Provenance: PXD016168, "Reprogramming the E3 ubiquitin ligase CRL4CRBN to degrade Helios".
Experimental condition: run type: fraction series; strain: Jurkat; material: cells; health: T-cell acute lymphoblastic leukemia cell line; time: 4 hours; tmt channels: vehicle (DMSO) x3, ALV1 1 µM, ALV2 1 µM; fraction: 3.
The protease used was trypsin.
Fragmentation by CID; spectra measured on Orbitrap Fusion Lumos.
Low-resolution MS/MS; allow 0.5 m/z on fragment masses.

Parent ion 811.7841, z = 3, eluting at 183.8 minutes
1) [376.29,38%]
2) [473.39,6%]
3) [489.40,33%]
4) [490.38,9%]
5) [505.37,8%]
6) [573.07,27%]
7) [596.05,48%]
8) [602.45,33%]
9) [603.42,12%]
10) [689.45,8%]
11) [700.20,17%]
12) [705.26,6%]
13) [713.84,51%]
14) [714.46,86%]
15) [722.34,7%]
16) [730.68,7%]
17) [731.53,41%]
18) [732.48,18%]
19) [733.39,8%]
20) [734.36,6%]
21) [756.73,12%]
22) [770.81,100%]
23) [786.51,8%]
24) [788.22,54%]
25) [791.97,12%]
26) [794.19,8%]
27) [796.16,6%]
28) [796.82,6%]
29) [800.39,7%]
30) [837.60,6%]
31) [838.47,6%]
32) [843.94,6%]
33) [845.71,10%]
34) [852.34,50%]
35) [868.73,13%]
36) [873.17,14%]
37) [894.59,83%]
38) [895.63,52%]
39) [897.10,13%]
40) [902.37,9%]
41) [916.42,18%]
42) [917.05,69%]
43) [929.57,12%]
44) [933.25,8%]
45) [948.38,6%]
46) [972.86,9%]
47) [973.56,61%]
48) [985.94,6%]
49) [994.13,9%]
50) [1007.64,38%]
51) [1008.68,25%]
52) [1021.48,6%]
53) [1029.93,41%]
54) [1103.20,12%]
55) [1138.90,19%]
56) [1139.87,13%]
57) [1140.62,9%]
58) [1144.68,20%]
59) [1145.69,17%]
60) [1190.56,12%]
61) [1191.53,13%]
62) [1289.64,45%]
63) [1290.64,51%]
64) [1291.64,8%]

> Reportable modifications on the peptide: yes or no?
Yes. Modification list: a TMT 6/10/11-plex tag on the N-terminus and a TMT 6/10/11-plex tag on K17.

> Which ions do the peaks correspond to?
376.29 [y_1 +K[+229.1629]], 489.40 [y_2 +L], 602.45 [y_3 +L], 731.53 [y_4 +E], 894.59 [y_5 +Y], 1007.64 [y_6 +L], 1144.68 [y_7 +H], 573.07 [y_7^2+], 948.38 [b_6], 1190.56 [b_9 +GNA], 596.05 [b_9^2+], 1289.64 [b_10 +V], 713.84 [b_11^2+ +H], 770.81 [b_12^2+ +L], 852.34 [b_13^2+ +Y], 916.42 [b_14^2+ +E], 972.86 [b_15^2+ +L], 1029.93 [b_16^2+ +L], 490.38 [y_2 isotope], 603.42 [y_3 isotope], 732.48 [y_4 isotope], 895.63 [y_5 isotope], 1008.68 [y_6 isotope], 1145.69 [y_7 isotope]

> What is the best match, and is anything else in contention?
[+229.1629]-PGWYSQGNAVHLYELLK[+229.1629] [99%]

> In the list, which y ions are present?
y1, y2, y3, y4, y5, y6 and y7.

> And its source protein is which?
5'-nucleotidase domain-containing protein 1 (NT5DC1, Q5TFE4), residues 282 to 298.

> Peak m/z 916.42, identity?
You are looking at b_14^2+ at m/z 916.42, which corresponds to the first 14 residues (PGWYSQGNAVHLYE), charge 2+.